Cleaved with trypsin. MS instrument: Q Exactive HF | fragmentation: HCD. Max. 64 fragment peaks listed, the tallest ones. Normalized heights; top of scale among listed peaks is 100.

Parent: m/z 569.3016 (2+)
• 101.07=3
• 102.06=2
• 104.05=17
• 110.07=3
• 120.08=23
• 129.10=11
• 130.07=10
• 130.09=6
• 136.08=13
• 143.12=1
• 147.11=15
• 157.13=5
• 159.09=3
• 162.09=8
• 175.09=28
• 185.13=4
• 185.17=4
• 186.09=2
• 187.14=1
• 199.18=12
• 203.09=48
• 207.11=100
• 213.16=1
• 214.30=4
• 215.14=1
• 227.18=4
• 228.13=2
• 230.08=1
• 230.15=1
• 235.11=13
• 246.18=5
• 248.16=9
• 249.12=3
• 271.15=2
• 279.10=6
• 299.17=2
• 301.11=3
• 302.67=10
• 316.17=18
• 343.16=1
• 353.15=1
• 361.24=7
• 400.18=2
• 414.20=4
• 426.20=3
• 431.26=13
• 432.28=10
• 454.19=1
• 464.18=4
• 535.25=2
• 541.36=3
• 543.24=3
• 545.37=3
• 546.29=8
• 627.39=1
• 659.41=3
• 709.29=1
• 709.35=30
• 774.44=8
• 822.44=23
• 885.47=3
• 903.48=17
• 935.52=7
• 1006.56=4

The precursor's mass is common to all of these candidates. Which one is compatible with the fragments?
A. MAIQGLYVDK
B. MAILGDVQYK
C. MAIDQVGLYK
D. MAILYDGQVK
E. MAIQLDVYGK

MAILYDGQVK, labeled D. b and y ion matches: 6 for A, 7 for B, 6 for C, 10 for D and 6 for E.

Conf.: 99%
Identified fragments: 101.07 (imm Q) | 104.05 (imm M) | 129.10 (y1-H2O) | 130.09 (y1-NH3) | 136.08 (imm Y) | 147.11 (y1) | 157.13 (AI-CO internal) | 175.09 (a2) | 185.13 (AI internal) | 186.09 (GQ internal) | 199.18 (IL-CO internal) | 203.09 (b2) | 227.18 (IL internal) | 228.13 (QV internal) | 246.18 (y2) | 279.10 (YD internal) | 301.11 (DGQ internal) | 316.17 (b3) | 400.18 (DGQV internal) | 431.26 (y4) | 464.18 (YDGQ internal) | 546.29 (y5) | 709.35 (y6) | 822.44 (y7) | 935.52 (y8) | 1006.56 (y9)